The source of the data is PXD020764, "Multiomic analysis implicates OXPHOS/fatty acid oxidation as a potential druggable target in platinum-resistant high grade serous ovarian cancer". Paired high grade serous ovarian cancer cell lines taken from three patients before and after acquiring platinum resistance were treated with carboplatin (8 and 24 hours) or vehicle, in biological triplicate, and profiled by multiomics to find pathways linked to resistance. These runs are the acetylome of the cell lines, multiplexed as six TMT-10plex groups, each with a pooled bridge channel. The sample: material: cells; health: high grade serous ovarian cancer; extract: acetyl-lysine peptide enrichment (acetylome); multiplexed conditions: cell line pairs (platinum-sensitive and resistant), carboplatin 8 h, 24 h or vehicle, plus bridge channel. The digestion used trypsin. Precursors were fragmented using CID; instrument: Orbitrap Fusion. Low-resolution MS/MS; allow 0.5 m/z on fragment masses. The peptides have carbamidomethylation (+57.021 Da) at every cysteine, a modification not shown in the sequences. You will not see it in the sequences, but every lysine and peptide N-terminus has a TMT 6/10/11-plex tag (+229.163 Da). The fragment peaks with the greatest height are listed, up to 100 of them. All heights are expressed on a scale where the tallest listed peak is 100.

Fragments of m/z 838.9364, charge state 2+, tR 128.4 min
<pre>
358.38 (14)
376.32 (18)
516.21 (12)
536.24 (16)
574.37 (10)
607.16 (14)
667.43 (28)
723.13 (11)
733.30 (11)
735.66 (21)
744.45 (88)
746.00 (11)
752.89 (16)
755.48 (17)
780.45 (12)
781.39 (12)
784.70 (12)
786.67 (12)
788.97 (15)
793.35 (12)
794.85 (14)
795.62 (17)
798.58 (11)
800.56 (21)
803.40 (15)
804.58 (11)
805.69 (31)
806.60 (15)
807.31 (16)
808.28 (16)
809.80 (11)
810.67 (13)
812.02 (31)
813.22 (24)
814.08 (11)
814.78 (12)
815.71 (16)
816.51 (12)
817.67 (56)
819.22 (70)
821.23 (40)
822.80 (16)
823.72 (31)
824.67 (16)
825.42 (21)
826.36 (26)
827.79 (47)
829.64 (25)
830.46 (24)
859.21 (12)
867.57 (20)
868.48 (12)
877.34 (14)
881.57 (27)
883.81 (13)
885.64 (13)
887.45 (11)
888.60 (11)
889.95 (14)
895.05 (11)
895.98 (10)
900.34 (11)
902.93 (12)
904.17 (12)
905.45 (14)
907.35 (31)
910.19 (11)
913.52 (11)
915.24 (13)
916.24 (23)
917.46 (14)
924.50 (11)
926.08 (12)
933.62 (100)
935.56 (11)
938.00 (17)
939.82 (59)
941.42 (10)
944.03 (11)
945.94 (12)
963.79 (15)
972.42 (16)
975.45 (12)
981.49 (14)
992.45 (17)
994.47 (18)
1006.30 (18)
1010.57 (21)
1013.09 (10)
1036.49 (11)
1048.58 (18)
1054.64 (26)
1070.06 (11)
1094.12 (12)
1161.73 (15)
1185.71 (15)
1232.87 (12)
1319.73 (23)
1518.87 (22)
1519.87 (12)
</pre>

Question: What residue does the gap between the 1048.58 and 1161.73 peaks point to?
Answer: Gap 113.15: leucine or isoleucine (L/I), residue mass 113.08.

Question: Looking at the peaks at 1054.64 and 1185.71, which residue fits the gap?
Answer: gap=131.07; residue=methionine (M); residue mass=131.04

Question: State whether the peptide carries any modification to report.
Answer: None.

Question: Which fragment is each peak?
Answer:
933.62	y7+
1048.58	y8+ +D
1161.73	y9+ +L
1319.73	y11+ +SA
358.38	b1+ +Q
744.45	b5+
1054.64	b7+ +YF
1185.71	b8+ +M

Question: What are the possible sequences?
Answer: QSALDYFMFAVR - 99%

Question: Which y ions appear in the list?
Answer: y7, y8, y9 and y11.

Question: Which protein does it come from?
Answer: Opioid growth factor receptor (OGFR, Q9NZT2), residues 251 to 262.

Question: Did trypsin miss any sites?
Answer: Missed cleavages: none.